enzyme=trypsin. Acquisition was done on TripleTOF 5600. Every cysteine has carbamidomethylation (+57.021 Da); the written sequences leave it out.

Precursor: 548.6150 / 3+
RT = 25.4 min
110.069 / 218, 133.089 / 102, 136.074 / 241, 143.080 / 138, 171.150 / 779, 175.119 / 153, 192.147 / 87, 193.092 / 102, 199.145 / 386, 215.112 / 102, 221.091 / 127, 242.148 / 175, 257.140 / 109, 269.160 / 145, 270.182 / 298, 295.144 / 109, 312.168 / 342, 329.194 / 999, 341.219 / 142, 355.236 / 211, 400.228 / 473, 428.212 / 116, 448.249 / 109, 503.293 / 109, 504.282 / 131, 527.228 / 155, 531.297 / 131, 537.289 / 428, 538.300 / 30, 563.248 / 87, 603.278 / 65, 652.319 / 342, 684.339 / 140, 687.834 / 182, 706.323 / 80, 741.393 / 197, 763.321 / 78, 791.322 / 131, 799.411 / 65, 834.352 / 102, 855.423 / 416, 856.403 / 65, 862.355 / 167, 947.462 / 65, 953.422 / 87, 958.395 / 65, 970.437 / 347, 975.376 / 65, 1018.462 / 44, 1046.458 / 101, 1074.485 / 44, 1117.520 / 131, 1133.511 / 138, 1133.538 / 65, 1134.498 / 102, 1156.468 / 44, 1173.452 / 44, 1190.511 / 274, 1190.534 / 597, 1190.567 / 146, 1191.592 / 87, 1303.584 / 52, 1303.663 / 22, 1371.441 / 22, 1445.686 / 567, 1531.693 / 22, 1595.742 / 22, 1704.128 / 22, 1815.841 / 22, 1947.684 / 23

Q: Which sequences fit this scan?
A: {"VVAALGYDNGFHAPGR": 0.99}

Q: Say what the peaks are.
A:
110.069	imm H
136.074	imm Y
143.080	internal-AA
171.150	a2+
175.119	y1+
199.145	b2+
215.112	y2-NH3+
221.091	internal-GY
242.148	internal-VAA
270.182	b3+
312.168	y3-NH3+
329.194	y3+
341.219	b4+
355.236	internal-VAAL
400.228	y4+
428.212	y8++
537.289	y5+
652.319	y12++
687.834	y13++
855.423	y8+
953.422	y9-NH3+
970.437	y9+
1133.511	y10+
1190.534	y11+
1445.686	y14+

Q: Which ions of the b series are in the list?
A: b2, b3 and b4.

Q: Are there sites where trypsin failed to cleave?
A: Missed cleavages: none.